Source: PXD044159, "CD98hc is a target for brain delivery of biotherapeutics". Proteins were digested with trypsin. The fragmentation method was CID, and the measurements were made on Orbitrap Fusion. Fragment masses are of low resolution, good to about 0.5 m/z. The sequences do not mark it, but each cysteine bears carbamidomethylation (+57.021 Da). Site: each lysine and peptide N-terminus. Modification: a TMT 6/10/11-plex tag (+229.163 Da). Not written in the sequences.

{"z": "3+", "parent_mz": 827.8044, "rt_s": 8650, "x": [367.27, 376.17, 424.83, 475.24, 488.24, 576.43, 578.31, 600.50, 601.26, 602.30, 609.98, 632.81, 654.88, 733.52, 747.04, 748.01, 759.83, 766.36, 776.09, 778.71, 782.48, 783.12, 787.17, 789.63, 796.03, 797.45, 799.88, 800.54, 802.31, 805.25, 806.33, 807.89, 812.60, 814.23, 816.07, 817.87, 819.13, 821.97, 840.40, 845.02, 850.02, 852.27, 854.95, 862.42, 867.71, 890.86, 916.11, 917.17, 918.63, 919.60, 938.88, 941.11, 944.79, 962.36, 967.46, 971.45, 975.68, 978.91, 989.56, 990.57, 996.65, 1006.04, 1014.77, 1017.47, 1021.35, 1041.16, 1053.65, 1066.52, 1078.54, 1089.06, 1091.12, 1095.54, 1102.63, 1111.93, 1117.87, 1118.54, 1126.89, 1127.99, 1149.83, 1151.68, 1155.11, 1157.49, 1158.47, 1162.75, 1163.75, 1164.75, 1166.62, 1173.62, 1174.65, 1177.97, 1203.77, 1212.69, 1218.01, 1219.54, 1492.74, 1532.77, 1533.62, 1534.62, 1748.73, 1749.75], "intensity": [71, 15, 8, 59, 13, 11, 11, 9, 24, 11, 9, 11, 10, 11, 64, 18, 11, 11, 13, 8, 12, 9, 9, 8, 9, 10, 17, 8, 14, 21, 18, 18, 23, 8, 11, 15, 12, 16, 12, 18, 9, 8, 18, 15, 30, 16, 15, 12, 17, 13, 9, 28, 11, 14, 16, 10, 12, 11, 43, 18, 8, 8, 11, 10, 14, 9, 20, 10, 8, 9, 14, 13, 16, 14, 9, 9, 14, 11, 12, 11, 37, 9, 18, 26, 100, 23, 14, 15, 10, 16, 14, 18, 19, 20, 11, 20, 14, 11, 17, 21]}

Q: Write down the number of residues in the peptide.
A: A total of 17 residues.

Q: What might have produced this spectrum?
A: GNSIFGLAPMLSDTDKK [99%]

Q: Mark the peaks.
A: 367.27 y2^2; 376.17 y1; 475.24 y4^2; 488.24 b3; 576.43 y6^2; 601.26 b4; 602.30 b4+i; 733.52 y2; 747.04 y9^2; 782.48 y10^2; 805.25 b6; 821.97 p-H2O^3; 867.71 y12^2; 918.63 b7; 919.60 b7+i; 941.11 y13^2; 989.56 b8; 990.57 b8+i; 1041.16 y15^2; 1053.65 b16^2; 1151.68 y6; 1492.74 y9; 1532.77 b13; 1533.62 b13+i; 1748.73 b15; 1749.75 b15+i